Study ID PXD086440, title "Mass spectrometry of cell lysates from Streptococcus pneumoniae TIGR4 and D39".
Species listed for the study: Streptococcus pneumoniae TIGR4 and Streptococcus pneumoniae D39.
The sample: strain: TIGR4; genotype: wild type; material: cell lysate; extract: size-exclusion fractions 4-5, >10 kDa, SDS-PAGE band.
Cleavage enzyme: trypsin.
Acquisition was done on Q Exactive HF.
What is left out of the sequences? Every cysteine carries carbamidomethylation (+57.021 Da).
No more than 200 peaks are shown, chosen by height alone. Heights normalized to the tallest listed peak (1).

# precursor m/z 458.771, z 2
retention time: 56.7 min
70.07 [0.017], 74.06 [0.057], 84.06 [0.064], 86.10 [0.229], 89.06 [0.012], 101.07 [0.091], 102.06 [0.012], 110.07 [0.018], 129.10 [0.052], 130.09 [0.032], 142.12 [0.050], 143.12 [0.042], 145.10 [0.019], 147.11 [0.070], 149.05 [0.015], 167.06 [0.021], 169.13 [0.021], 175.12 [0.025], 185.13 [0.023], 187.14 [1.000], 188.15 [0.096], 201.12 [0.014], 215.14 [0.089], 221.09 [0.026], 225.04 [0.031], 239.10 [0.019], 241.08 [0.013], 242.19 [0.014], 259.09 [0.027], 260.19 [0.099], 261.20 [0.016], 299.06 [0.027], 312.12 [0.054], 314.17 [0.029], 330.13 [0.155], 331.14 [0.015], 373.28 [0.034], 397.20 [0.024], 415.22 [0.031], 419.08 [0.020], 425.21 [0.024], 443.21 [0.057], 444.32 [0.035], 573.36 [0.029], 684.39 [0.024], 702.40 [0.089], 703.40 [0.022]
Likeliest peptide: TIEEALLK, 99%
Mods: none
Bonds covered: 6 of 7
Observed mass: 915.527 Da
Order not shown by the fragments: T1-I2
Ion assignments: 187.14 a2 | 86.10 imm(L/I) | 330.13 internal EEA | 260.19 y2 | 188.15 a2 M+1 | 215.14 b2 | 702.40 y6 | 147.11 y1 | 74.06 a1 | 443.21 internal IEEA | 129.10 y1-H2O | 444.32 y4 | 373.28 y3 | 130.09 y1-NH3 | 314.17 internal EAL | 573.36 y5 | 259.09 internal EE | 684.39 y6-H2O | 185.13 internal AL | 703.40 y6 M+1 | 261.20 y2 M+1 | 242.19 y2-H2O | 241.08 internal EE-H2O | 102.06 imm(E)